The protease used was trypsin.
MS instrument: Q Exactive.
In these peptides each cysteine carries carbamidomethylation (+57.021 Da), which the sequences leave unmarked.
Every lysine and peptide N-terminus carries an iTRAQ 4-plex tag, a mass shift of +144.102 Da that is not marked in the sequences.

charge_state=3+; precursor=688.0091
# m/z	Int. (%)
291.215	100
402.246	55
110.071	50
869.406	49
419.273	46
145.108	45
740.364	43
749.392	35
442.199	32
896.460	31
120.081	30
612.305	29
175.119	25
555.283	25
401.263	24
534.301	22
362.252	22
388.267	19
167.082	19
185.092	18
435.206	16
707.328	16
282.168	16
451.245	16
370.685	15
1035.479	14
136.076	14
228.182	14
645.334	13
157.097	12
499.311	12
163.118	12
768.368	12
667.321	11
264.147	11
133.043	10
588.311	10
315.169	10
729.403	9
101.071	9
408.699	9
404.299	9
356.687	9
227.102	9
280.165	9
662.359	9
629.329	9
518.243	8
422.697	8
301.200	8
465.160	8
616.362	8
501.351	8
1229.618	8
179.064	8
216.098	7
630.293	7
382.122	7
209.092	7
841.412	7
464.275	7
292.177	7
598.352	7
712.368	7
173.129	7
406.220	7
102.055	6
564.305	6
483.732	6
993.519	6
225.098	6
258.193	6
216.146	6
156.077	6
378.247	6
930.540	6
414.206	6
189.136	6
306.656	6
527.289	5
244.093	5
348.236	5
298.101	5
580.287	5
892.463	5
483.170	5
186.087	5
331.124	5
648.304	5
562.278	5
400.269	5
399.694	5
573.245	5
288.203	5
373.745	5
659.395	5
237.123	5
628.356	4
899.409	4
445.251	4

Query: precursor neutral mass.
2061.005 Da, obtained as 3 × (m/z − 1.00728).

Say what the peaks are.
291.215 [y1 +K]; 419.273 [y2 +Q]; 534.301 [y3 +D]; 662.359 [y4 +Q]; 749.392 [y5 +S]; 896.460 [y6 +F]; 282.168 [b1 +H]; 442.199 [b2 +C]; 555.283 [b3 +L]; 612.305 [b4 +G]; 306.656 [b4(2+)]; 740.364 [b5 +Q]; 370.685 [b5(2+)]; 869.406 [b6 +E]; 435.206 [b6(2+)]; 483.732 [b7(2+) +P]; 401.263 [y2-H2O]; 402.246 [y2-NH3]; 645.334 [y4-NH3]; 588.311 [y9-H2O(2+)]; 1035.479 [b8-H2O]; 518.243 [b8-H2O(2+)]; 414.206 [a2]; 527.289 [a3]; 712.368 [a5]; 841.412 [a6]; 157.097 [int PS-CO]; 167.082 [int PS-H2O]; 185.092 [int PS]; 186.087 [int GQ]; 209.092 [int EP-H2O]; 216.098 [int SQ]; 227.102 [int EP]; 244.093 [int QD]; 331.124 [int SQD]; 101.071 [imm Q]; 102.055 [imm E]; 110.071 [imm H]; 120.081 [imm F]; 133.043 [imm C(cam)]; 145.108 [whole tag]

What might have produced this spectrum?
HCLGQEPSIFSQDQK
Conf.: highly likely

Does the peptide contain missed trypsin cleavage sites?
There are none.

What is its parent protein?
Fibrous sheath-interacting protein 2 (Fsip2, A2ARZ3), residues 1078 to 1092.